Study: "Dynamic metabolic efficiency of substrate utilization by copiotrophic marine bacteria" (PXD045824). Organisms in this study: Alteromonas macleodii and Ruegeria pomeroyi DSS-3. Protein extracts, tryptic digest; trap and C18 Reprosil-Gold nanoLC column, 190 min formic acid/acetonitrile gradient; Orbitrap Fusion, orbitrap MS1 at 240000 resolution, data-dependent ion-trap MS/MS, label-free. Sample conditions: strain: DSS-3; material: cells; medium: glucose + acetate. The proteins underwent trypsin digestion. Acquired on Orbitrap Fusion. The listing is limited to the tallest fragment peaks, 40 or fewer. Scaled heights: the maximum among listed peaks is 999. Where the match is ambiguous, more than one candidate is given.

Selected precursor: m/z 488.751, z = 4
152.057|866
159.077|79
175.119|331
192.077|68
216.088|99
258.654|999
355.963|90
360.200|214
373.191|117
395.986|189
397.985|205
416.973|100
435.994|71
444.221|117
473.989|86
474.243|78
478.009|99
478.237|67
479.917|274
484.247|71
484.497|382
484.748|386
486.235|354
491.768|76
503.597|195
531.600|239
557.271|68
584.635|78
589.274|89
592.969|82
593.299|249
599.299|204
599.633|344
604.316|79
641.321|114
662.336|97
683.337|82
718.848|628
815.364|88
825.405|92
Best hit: SAERAPAAARPEGGDNARR
Estimated probability: 99%
Elemental formula: C77H130N32O28; Calculated monoisotopic mass: 1950.9732 Da; Bond coverage: 10 of 18; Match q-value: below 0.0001; Protein: Translation initiation factor IF-2 (infB, Q5LWL4); Organism: Ruegeria pomeroyi; Neutral mass: 1950.975 Da
Ions assigned: 159.08 b2 | 175.12 y1 | 258.65 y4^2+ | 360.20 b11^3+ | 373.19 y7^2+ | 416.97 y16^4+ | 444.22 b4 | 479.92 y14^3+ | 484.25 prec-18^4+ | 484.50 prec-17^4+ | 484.75 prec-17^4+ 13C | 486.24 y9^2+ | 503.60 y15^3+ | 593.30 b18^3+ | 604.32 b12^2+ | 662.34 y13-17^2+ | 683.34 b7 | 718.85 b15^2+